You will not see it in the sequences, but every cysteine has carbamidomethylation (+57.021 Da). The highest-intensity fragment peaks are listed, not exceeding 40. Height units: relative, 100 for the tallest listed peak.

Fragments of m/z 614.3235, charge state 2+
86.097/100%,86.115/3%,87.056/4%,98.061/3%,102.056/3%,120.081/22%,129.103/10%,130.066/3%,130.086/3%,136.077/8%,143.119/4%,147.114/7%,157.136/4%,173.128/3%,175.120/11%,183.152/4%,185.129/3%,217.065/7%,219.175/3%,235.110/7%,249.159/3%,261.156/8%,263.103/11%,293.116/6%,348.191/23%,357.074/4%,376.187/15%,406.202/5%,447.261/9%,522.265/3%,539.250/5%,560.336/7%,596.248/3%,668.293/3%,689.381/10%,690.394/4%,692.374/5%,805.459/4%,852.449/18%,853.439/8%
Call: (fo)-SFLYEIVSNK (confidence 0.85)
Mods: formylation on the N-terminus | Theoretical neutral mass: 1226.6183 Da | Precursor mass error: +11.5 ppm | From protein: Deoxynucleoside triphosphate triphosphohydrolase SAMHD1 (SAMHD1, Q9Y3Z3)
Interpreted peaks:
m/z 86.10: imm(L/I)
m/z 348.19: y3
m/z 120.08: imm(F)
m/z 852.45: y7
m/z 376.19: b3
m/z 263.10: b2
m/z 129.10: y1-H2O
m/z 689.38: y6
m/z 447.26: y4
m/z 136.08: imm(Y)
m/z 261.16: y2
m/z 560.34: y5
m/z 147.11: y1
m/z 235.11: a2
m/z 293.12: internal-YE
m/z 539.25: b4
m/z 87.06: imm(N)
m/z 668.29: b5
m/z 102.06: imm(E)
m/z 130.09: y1-NH3

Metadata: Species of origin: Homo sapiens. Sample conditions: material: kidney biopsy, formalin-fixed paraffin-embedded; clinical group: focal segmental glomerulosclerosis (children). Enzyme: trypsin. Tandem mass spectra were obtained on Q Exactive HF by means of HCD fragmentation.